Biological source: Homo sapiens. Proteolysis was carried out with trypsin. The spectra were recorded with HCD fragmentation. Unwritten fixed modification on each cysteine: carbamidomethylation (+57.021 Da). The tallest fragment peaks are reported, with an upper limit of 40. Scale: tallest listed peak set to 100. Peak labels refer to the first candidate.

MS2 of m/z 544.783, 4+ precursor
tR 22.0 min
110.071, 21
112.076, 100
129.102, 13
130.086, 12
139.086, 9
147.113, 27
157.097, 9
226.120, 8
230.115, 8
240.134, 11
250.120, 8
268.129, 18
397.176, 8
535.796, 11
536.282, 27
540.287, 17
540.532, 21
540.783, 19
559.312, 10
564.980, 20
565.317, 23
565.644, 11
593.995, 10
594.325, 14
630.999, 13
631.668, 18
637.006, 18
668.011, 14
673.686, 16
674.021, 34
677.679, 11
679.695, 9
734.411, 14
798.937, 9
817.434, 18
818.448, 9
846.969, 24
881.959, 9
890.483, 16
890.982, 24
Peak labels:
147.113 y_1+
734.411 y_12++
846.969 y_15++
564.980 y_15+++
890.483 y_16++
593.995 y_16+++
637.006 y_17+++
679.695 y_18+++
268.129 b_2+
397.176 b_3+
631.668 b_17+++
129.102 y_1-H2O+
130.086 y_1-NH3+
881.959 y_16-NH3++
250.120 b_2-H2O+
112.076 a_1+
240.134 a_2+
540.287 prec-H2O++++
540.532 prec-NH3++++
226.120 int(PGA)
110.071 H immonium
540.783 prec-NH3++++ M+1
565.317 y_15+++ M+1
594.325 y_16+++ M+1
890.982 y_16++ M+1
Rank 1: [+42.0106]-PQESPGAPSRTYNRVPLHK [90%]
Formula: C95H150N30O29; Calculated monoisotopic mass: 2175.1185 Da; Protein match: Protein FAM162A (FAM162A, Q96A26); Location: 44-62; Species: Homo sapiens; Order not fixed by the main ion series: P5-A7, P8-L17